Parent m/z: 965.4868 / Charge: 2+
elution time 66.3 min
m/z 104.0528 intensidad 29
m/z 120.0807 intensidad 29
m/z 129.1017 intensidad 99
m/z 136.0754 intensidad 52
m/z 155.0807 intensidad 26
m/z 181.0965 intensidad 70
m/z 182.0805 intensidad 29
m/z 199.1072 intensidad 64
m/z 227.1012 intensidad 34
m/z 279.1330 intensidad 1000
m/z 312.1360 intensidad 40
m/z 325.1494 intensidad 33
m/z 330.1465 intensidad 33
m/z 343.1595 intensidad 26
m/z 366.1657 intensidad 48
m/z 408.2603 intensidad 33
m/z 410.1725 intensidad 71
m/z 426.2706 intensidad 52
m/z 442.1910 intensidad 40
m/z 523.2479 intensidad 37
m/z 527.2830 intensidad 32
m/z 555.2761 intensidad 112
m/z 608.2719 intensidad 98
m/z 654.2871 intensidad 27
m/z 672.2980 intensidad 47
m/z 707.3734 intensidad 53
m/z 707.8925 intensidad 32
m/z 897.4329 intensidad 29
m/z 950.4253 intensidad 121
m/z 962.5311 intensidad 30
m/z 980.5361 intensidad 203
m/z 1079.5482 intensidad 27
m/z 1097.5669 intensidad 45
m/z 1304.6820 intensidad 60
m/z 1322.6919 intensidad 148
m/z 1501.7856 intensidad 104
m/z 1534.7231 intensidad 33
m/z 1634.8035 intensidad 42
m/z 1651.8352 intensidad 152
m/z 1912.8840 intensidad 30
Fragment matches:
mz,ion
182.0805,y1
279.1330,y2
410.1725,y3
608.2719,y5
950.4253,y9
426.2706,b4
980.5361,b9
1322.6919,b13
1651.8352,b16
408.2603,b4-H2O
962.5311,b9-H2O
1304.6820,b13-H2O
1634.8035,b16-NH3
155.0807,internal PG
181.0965,internal TP-H2O
199.1072,internal TP
227.1012,internal PE
312.1360,internal PTM-H2O
330.1465,internal PTM
343.1595,internal PGST
442.1910,internal PETN
555.2761,internal PETNI
104.0528,imm(M)
136.0754,imm(Y)
Match: KTPVPETNIPGSTPTMPY - fairly confident, 90%
Mods: none | Intensity explained: 78% | Bond coverage: 6 of 17 | Protein: Receptor-interacting serine/threonine-protein kinase 1 (Ripk1, Q60855) | Protein positions: 491-508

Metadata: Sample species: Mus musculus. Which protease was used? None; the peptides were measured undigested. These spectra were measured on Q Exactive.